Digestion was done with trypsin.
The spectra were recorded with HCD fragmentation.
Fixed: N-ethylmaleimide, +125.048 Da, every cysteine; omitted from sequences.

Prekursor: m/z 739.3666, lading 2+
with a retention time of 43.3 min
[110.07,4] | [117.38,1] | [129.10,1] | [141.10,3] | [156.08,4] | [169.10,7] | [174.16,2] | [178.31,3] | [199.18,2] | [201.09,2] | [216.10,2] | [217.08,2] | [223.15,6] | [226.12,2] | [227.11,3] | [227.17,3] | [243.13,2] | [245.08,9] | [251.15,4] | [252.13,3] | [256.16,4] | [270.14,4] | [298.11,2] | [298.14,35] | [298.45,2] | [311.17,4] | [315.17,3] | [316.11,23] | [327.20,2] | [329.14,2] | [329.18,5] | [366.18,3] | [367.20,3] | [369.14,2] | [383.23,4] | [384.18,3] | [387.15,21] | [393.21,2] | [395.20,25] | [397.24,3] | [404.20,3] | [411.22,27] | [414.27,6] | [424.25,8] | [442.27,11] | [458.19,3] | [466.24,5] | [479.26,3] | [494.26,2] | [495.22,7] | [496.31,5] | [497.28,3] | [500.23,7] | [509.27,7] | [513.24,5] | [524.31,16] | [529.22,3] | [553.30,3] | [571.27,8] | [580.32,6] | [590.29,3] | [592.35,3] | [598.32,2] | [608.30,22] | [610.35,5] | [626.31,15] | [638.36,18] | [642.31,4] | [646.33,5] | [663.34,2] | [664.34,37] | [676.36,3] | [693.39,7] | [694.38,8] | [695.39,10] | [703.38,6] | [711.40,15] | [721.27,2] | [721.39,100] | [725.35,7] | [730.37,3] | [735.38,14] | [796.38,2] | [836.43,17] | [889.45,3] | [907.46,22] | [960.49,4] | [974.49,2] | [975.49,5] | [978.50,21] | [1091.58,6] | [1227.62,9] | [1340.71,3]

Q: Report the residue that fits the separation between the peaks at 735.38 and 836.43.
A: The two peaks differ by 101.05; this matches threonine (T), residue mass 101.05.

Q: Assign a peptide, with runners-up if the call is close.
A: {"DEAALAATAPTAPAAH": "confident, 99%"}

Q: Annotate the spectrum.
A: 110.07 (imm H) | 156.08 (y1) | 217.08 (a2) | 227.11 (y2) | 245.08 (b2) | 252.13 (int(TAP-H2O)) | 256.16 (int(AAL)) | 270.14 (int(TAP)) | 298.11 (b3-H2O) | 311.17 (int(APAA)) | 315.17 (int(AATA)) | 316.11 (b3) | 327.20 (int(AALA)) | 367.20 (int(PTAP)) | 369.14 (b4-H2O) | 387.15 (b4) | 395.20 (y4) | 466.24 (y5) | 500.23 (b5) | 509.27 (int(PTAPAA)) | 571.27 (b6) | 642.31 (b7) | 646.33 (y7-H2O) | 664.34 (y7) | 725.35 (b8-H2O) | 730.37 (prec-H2O++) | 735.38 (y8) | 796.38 (b9-H2O) | 836.43 (y9) | 889.45 (y10-H2O) | 907.46 (y10) | 960.49 (y11-H2O) | 978.50 (y11) | 1091.58 (y12)